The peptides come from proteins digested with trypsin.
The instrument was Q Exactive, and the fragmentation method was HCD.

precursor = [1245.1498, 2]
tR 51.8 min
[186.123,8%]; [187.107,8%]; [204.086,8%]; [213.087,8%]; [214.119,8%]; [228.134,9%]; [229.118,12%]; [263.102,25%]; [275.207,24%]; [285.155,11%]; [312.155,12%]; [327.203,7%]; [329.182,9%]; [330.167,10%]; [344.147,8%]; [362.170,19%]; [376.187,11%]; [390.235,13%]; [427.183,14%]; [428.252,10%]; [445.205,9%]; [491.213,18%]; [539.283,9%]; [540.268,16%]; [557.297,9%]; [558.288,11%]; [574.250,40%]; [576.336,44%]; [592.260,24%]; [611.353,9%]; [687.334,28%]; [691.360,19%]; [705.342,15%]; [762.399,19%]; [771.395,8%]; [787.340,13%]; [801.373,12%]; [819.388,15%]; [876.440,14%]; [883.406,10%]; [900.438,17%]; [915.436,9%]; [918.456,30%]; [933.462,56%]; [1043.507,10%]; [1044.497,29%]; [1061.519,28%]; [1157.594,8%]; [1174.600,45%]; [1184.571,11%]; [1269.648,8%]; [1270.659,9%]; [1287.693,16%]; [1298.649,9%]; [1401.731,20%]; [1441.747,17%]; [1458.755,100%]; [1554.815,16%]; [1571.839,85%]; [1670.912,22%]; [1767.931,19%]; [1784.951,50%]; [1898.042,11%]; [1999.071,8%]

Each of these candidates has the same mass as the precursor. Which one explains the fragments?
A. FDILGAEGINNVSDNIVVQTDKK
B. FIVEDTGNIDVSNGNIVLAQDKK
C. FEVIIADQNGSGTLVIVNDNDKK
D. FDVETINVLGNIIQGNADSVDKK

It is D, FDVETINVLGNIIQGNADSVDKK. Matched b and y ion counts: 4 for A, 4 for B, 3 for C and 24 for D.

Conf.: 99%
Labelled peaks: internal NV-CO at 186.123, internal SV at 187.107, internal NV at 214.119, internal IN at 228.134, internal VE at 229.118, b(2) at 263.102, y(2) at 275.207, internal LGN at 285.155, internal VET-H2O at 312.155, internal INV at 327.203, internal TIN at 329.182, internal VET at 330.167, internal DVE at 344.147, b(3) at 362.170, y(3) at 390.235, internal TINV at 428.252, b(4) at 491.213, b(5)-H2O at 574.250, y(5) at 576.336, b(5) at 592.260, b(6)-H2O at 687.334, y(6) at 691.360, b(6) at 705.342, y(7) at 762.399, b(7)-H2O at 801.373, b(7) at 819.388, y(8) at 876.440, b(8)-H2O at 900.438, b(8) at 918.456, y(9) at 933.462, y(10)-H2O at 1043.507, y(10)-NH3 at 1044.497, y(10) at 1061.519, y(11) at 1174.600, y(12)-NH3 at 1270.659, y(12) at 1287.693, y(13) at 1401.731, y(14) at 1458.755, y(15)-NH3 at 1554.815, y(15) at 1571.839, y(16) at 1670.912, y(17)-NH3 at 1767.931, y(17) at 1784.951, y(18) at 1898.042, y(19) at 1999.071